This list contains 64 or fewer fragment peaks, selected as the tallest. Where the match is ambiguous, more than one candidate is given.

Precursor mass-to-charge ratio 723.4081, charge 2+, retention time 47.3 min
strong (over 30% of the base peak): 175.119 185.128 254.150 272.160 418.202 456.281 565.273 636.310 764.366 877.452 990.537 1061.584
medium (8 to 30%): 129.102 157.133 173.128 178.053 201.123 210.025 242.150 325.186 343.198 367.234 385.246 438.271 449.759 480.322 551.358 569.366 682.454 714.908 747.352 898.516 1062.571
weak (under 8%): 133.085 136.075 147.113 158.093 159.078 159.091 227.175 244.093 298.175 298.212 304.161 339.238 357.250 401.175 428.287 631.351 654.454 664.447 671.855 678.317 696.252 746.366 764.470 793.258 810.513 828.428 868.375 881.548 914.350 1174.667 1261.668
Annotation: 175.119 is y1 | 304.161 is y2 | 418.202 is y3 | 565.273 is y4 | 636.310 is y5 | 764.366 is y6 | 877.452 is y7 | 990.537 is y8 | 1061.584 is y9 | 1174.667 is y10 | 631.351 is y11^2+ | 185.128 is b2 | 272.160 is b3 | 385.246 is b4 | 456.281 is b5 | 569.366 is b6 | 682.454 is b7 | 810.513 is b8 | 881.548 is b9 | 158.093 is y1-NH3 | 401.175 is y3-NH3 | 746.366 is y6-H2O | 747.352 is y6-NH3 | 254.150 is b3-H2O | 367.234 is b4-H2O | 438.271 is b5-H2O | 551.358 is b6-H2O | 664.447 is b7-H2O | 157.133 is a2 | 357.250 is a4 | 428.287 is a5 | 654.454 is a7 | 159.078 is internal-AS | 173.128 is internal-SL-CO | 201.123 is internal-SL | 227.175 is internal-LI | 242.150 is internal-IQ | 244.093 is internal-NE | 298.212 is internal-LAL | 343.198 is internal-ASLA
Candidate: LASLALIQAFNER
Probability correct: 99%
From protein: Conditioned medium factor receptor 1 (cmfB, Q9U641); Location: 396-408; Organism: Dictyostelium discoideum; Order not shown by the fragments: L1-A2

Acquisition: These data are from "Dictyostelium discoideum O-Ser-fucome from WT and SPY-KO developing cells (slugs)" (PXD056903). The biological source of the sample is Dictyostelium discoideum. O-fucosylated proteins of Dictyostelium discoideum slugs were captured by immunoprecipitation with anti-O-Ser-fucose antibodies. Wild-type AX3 was compared with a spy knockout lacking the O-fucosyltransferase, using three biological replicates with three technical replicates each. Conditions of this sample: strain: AX3; genotype: wild type; treatment: immunoprecipitation with anti-O-Ser-fucose antibody; extract: anti-FOS immunoprecipitate. Proteins were subjected to digestion with trypsin. Fragmentation was carried out by HCD, with Q Exactive Plus as the instrument.